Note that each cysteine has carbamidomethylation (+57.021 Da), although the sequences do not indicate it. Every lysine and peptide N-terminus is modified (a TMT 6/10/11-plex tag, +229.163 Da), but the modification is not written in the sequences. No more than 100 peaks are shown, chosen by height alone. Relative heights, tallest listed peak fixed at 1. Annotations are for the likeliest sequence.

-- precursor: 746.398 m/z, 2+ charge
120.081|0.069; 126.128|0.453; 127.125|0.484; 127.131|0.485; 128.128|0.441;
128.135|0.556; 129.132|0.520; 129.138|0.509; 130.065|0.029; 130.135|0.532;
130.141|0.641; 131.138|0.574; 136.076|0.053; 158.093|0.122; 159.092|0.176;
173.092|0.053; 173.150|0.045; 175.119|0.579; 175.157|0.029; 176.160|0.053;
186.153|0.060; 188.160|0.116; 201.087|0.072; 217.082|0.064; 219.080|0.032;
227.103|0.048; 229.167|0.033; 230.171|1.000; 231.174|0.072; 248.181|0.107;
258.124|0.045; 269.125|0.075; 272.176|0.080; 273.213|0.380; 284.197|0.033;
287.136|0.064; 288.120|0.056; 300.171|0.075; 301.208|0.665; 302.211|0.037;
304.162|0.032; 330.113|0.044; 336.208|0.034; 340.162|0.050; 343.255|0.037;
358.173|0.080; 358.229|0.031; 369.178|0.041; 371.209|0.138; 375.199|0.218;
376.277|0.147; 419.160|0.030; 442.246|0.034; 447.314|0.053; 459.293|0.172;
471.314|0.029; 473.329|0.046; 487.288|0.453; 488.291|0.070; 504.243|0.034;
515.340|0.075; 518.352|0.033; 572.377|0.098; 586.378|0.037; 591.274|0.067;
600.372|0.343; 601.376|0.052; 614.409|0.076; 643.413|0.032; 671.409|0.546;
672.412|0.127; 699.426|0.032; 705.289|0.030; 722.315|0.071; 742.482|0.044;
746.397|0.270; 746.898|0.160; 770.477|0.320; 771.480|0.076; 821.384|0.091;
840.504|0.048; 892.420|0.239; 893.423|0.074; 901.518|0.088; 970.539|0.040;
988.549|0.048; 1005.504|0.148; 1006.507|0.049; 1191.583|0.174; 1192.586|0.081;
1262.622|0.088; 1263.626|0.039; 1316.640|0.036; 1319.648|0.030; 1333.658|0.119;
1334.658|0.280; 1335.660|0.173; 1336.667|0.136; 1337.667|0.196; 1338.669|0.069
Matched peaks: 175.119 y1; 304.162 y2; 375.199 y3; 504.243 y4; 591.274 y5; 722.315 y6; 821.384 y7; 892.420 y8; 1005.504 y9; 1191.583 y10; 301.208 b1; 487.288 b2; 600.372 b3; 671.409 b4; 770.477 b5; 901.518 b6; 988.549 b7; 158.093 y1-NH3; 287.136 y2-NH3; 358.173 y3-NH3; 705.289 y6-NH3; 970.539 b7-H2O; 273.213 a1; 459.293 a2; 572.377 a3; 643.413 a4; 742.482 a5; 746.397 parent^2; 173.092 internal-EA-CO; 201.087 internal-EA; 217.082 internal-SE; 219.080 internal-MS; 272.176 internal-WI-CO; 284.197 internal-IAV; 288.120 internal-SEA; 300.171 internal-WI; 371.209 internal-WIA; 419.160 internal-MSEA; 159.092 immonium W; 230.171 whole tag; 126.128 reporter ion; 127.125 reporter ion; 127.131 reporter ion; 128.128 reporter ion; 128.135 reporter ion; 129.132 reporter ion; 129.138 reporter ion; 130.135 reporter ion; 130.141 reporter ion; 131.138 reporter ion; 231.174 whole tag iso1; 302.211 b1 iso1; 488.291 b2 iso1; 601.376 b3 iso1; 672.412 b4 iso1; 746.898 parent^2 iso1; 771.480 b5 iso1; 893.423 y8 iso1; 1006.507 y9 iso1; 1192.586 y10 iso1
Rank 1: AWIAVMSEAER 99%
PTMs: only the fixed ones
Chemical formula: C63[13C]4H107N16[15N]O19S
Calculated monoisotopic mass: 1490.7754 Da
Backbone bonds with an ion: 10 of 10
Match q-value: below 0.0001
Organism: Mus musculus

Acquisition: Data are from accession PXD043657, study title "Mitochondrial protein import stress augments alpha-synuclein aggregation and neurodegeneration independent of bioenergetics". In terms of species, the sample is from Mus musculus. The sample: material: spinal cord, Triton X-100 insoluble fraction; extract: 0.5% Triton X-100 insoluble fraction. The protein sample was treated with trypsin for digestion. Spectra from Orbitrap Fusion Lumos.